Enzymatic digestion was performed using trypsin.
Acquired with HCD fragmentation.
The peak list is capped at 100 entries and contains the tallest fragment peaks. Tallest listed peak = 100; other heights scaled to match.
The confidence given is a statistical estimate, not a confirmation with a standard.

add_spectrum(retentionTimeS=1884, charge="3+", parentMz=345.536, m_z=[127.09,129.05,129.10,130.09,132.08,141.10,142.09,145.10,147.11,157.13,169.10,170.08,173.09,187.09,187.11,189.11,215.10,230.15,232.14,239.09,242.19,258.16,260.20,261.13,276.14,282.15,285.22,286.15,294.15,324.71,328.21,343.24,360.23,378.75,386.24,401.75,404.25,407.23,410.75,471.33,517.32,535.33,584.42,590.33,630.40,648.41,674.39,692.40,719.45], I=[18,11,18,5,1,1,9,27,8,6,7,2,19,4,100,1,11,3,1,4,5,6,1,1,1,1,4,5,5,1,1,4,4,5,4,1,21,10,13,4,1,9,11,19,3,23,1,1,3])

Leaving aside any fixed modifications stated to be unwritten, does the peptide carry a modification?
Affirmative: oxidation on M8.

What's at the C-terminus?
Lysine, i.e. K.

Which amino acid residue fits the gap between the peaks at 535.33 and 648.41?
The peaks are 113.08 apart, matching leucine or isoleucine (L/I) with residue mass 113.08.

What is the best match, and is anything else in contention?
1. DVTALKIM[Oxidation]K - confident

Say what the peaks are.
187.11 [a2+], 145.10 [int. TA-CO], 648.41 [y5+], 173.09 [int. TA], 129.10 [y1-H2O+], 410.75 [y7++], 584.42 [y5-CH4SO+], 215.10 [b2+], 407.23 [y3+], 535.33 [y4+], 147.11 [y1+], 130.09 [y1-NH3+], 294.15 [y2+], 378.75 [y7-CH4SO++], 242.19 [int. LK], 471.33 [y4-CH4SO+], 343.24 [y3-CH4SO+], 360.23 [y6++], 719.45 [y6+], 230.15 [y2-CH4SO+], 261.13 [int. IM[Oxidation]], 276.14 [y2-H2O+], 517.32 [y4-H2O+], 324.71 [y5++], 401.75 [y7-H2O++]

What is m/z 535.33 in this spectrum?
That's y4+ at m/z 535.33, in other words the last 4 residues (KIMK), charge 1+.

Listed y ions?
y1, y2, y3, y4, y5, y6 and y7.

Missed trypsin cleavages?
1, C-terminal to K6.